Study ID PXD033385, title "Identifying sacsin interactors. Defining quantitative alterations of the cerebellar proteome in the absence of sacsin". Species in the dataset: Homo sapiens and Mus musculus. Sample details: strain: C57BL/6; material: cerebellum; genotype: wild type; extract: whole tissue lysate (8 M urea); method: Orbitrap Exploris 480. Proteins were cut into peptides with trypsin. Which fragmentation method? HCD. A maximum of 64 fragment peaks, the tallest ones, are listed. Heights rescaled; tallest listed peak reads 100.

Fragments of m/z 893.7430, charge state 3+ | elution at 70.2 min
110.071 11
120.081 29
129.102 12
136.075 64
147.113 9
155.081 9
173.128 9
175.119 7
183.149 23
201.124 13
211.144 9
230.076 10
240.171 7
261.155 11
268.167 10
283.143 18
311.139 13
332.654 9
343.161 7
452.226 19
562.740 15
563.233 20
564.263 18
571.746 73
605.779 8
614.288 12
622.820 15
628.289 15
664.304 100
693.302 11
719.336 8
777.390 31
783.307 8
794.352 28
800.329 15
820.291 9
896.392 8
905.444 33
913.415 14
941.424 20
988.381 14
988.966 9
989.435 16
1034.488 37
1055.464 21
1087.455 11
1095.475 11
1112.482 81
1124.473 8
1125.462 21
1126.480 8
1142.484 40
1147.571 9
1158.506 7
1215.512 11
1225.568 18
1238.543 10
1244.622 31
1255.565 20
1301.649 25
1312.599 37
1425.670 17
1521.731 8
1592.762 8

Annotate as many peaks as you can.
175.119 y1
452.226 y3
664.304 y5
332.654 y5++
777.390 y6
905.444 y7
1034.488 y8
1147.571 y9
1244.622 y10
622.820 y10++
1301.649 y11
1521.731 y13
1592.762 y14
311.139 b2
820.291 b6
988.381 b8
1087.455 b9
1215.512 b11
283.143 a2
155.081 int. GP
183.149 int. PI-CO
211.144 int. PI
268.167 int. PAV
120.081 Imm-F
136.075 Imm-Y

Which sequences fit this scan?
YFYDQCPAVAGYGPIEQLPDYNR 99%

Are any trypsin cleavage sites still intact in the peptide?
None present.

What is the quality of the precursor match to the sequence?
The calculated m/z is 893.7443, so the error is -1.5 ppm.

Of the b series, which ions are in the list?
b2, b6, b8, b9 and b11.

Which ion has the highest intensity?
The ion y5 accounts for m/z 664.304: the last 5 residues (PDYNR), charge 1+.